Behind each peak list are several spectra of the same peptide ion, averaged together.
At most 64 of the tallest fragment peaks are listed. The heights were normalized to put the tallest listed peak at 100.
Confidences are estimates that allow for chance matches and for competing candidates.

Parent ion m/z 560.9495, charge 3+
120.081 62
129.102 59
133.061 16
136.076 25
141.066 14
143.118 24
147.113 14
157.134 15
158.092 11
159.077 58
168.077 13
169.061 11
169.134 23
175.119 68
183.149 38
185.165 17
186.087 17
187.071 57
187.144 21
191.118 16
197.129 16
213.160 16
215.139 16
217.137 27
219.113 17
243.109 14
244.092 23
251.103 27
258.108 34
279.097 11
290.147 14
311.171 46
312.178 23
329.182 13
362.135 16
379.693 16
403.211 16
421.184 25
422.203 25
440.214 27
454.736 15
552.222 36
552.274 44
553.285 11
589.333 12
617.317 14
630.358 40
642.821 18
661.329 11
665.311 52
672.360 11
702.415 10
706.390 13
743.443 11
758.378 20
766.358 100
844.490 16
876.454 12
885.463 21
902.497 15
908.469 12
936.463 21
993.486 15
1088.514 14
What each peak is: 175.119 [y1]; 120.081 [imm F]; 159.077 [a2]; 187.071 [b2]; 311.171 [internal PVN]; 440.214 [internal PVNE]; 312.178 [y2]; 642.821 [y11^2+]; 617.317 [y5]; 1088.514 [y9]; 158.092 [y1-NH3]; 169.061 [b2-H2O]
ID: DAPIPVNEDLSAFHR
P(correct): 90%
Modifications: none; Formula: C74H113N21O24; Bonds covered: 6 of 14; Species: Escherichia coli

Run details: Organism(s): Escherichia coli. Fragmentation by HCD.